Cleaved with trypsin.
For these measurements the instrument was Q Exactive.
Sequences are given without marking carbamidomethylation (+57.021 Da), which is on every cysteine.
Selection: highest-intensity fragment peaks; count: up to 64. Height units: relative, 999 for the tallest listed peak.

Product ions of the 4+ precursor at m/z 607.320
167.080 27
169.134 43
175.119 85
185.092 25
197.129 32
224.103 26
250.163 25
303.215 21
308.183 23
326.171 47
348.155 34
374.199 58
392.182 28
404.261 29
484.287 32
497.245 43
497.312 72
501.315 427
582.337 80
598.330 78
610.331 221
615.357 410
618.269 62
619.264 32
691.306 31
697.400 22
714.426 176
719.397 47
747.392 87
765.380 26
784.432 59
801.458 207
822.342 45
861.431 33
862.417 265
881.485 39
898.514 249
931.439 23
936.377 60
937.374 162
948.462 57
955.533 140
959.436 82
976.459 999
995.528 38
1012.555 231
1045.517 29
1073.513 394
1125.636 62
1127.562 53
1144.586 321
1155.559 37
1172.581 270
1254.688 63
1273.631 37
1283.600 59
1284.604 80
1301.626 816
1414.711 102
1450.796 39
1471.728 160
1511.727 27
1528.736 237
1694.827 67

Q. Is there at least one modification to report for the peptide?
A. No.

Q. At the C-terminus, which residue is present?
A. R (arginine).

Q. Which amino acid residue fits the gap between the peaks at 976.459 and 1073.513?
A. It works out to 97.054, which fits proline (P) (residue mass 97.053).

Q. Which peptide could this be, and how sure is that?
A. DRGPALHDNPVELGGPSVNPTKR (95%)

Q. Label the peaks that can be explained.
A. 167.08 = internal PS-H2O, 169.13 = internal PV-CO, 175.12 = y1, 185.09 = internal PS, 197.13 = internal PV, 303.22 = y2, 308.18 = y5^2+, 326.17 = internal PVE, 374.20 = b7^2+, 404.26 = y3, 484.29 = y4-NH3, 497.25 = b5, 501.32 = y4, 582.34 = a6, 598.33 = y5-NH3, 610.33 = b6, 615.36 = y5, 697.40 = y6-NH3, 714.43 = y6, 719.40 = a7, 747.39 = b7, 784.43 = y7-NH3, 801.46 = y7, 862.42 = b8, 881.49 = y8-NH3, 898.51 = y8, 948.46 = a9, 955.53 = y9, 959.44 = b9-NH3, 976.46 = b9, 995.53 = y10-NH3, 1012.56 = y10, 1045.52 = a10, 1073.51 = b10, 1125.64 = y11, 1144.59 = a11, 1155.56 = b11-NH3, 1172.58 = b11, 1254.69 = y12, 1273.63 = a12, 1284.60 = b12-NH3, 1301.63 = b12, 1414.71 = b13, 1450.80 = y14, 1471.73 = b14, 1511.73 = b15-NH3, 1694.83 = b17-H2O

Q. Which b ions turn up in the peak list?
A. b5, b6, b7, b8, b9, b10, b11, b12, b13 and b14.

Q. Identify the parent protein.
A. V-type ATP synthase beta chain (atpB, A0A0B7GT84, Treponema phagedenis), residues 95 to 117.

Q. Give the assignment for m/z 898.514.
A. m/z 898.514, ion y8, the last 8 residues (PSVNPTKR), charge 1+.

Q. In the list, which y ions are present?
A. y1, y2, y3, y4, y5, y6, y7, y8, y9, y10, y11, y12 and y14.